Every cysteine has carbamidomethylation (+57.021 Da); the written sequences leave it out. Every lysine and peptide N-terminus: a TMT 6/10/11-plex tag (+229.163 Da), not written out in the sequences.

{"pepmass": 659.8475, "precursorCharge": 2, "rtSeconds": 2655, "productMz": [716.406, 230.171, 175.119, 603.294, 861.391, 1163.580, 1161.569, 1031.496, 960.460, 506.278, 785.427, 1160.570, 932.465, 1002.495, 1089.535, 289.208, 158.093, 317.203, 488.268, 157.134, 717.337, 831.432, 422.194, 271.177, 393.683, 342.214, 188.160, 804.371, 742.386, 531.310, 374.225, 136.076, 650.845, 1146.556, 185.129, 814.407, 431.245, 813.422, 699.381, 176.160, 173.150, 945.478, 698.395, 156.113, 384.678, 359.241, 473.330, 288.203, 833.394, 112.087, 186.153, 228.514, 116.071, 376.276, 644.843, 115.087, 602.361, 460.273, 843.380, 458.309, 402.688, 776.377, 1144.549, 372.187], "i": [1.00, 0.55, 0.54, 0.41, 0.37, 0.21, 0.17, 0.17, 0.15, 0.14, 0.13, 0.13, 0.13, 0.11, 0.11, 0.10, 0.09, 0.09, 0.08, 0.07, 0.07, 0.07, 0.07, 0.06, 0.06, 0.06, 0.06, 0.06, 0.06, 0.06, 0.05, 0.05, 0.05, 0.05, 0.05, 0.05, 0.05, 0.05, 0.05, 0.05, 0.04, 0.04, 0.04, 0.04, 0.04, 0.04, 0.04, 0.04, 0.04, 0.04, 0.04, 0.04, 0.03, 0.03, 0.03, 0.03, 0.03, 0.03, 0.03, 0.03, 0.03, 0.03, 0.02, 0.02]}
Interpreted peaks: 175.119 -> y1 +R, 288.203 -> y2 +I, 359.241 -> y3 +A, 458.309 -> y4 +V, 602.361 -> y6 +SG, 716.406 -> y8 +GG, 831.432 -> y9 +N[+0.9840], 945.478 -> y11 +GG, 1002.495 -> y12 +G, 317.203 -> b1 +S, 374.225 -> b2 +G, 431.245 -> b3 +G, 488.268 -> b4 +G, 603.294 -> b5 +N[+0.9840], 717.337 -> b7 +GG, 804.371 -> b8 +S, 861.391 -> b9 +G, 960.460 -> b10 +V, 1031.496 -> b11 +A, 158.093 -> y1-NH3, 271.177 -> y2-NH3, 342.214 -> y3-NH3, 698.395 -> y8-H2O, 699.381 -> y8-NH3, 813.422 -> y9-H2O, 814.407 -> y9-NH3, 843.380 -> b9-H2O, 289.208 -> a1, 460.273 -> a4, 776.377 -> a8, 833.394 -> a9, 932.465 -> a10, 650.845 -> precursor-H2O^2, 157.134 -> internal-AI-CO, 185.129 -> internal-AI, 112.087 -> imm R-NH3, 230.171 -> cleaved tag
Candidate: SGGGN[+0.9840]GGSGVAIR
Assignment confidence: 0.99
Error: -2.7 ppm | Protein: Minichromosome maintenance protein 5 (MCM5, P29496) | Residues: 312-324 | Taxon: Saccharomyces cerevisiae | Precursor neutral mass: 1317.680 Da | Order not shown by the fragments: none

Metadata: The sample was sourced from Saccharomyces cerevisiae. Conditions of this sample: strain: BY4743 (diploid); material: isolated nuclei. Proteins were subjected to digestion with trypsin. Spectra were acquired on Q Exactive.